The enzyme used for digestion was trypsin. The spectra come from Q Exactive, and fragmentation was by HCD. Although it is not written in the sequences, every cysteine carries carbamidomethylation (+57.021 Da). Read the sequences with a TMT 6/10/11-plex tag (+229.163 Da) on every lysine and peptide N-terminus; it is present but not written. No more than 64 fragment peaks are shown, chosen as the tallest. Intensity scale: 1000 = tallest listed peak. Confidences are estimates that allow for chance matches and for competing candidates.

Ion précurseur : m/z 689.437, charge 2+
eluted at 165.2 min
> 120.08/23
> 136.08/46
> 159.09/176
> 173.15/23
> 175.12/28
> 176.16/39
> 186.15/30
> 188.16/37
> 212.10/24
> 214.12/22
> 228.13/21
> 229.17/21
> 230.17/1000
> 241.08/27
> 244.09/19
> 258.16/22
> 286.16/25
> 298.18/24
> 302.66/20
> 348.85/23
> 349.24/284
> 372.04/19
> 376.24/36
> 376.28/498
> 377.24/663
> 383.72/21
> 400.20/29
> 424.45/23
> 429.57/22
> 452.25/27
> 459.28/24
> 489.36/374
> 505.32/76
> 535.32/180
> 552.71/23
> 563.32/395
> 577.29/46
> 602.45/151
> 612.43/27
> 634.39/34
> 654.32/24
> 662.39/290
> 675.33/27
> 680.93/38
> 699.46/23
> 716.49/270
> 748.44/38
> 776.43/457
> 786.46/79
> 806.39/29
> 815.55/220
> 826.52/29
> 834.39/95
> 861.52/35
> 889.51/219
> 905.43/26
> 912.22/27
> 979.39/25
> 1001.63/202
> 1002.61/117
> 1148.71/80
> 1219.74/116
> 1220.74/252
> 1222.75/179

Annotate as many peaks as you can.
120.08 -> imm F; 159.09 -> imm W; 214.12 -> VN internal; 228.13 -> NI internal; 230.17 -> intact tag; 258.16 -> WV-CO internal; 286.16 -> WV internal; 349.24 -> a1; 376.28 -> y1; 377.24 -> b1; 400.20 -> WVN internal; 489.36 -> y2; 535.32 -> a2; 563.32 -> b2; 602.45 -> y3; 634.39 -> a3; 662.39 -> b3; 680.93 -> prec-NH3++; 699.46 -> y4-NH3; 716.49 -> y4; 748.44 -> a4; 776.43 -> b4; 815.55 -> y5; 861.52 -> a5; 889.51 -> b5; 1001.63 -> y6

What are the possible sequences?
* FWVNILK (99%)

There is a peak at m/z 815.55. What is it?
At m/z 815.55: y5, corresponding to the last 5 residues (VNILK), charge 1+.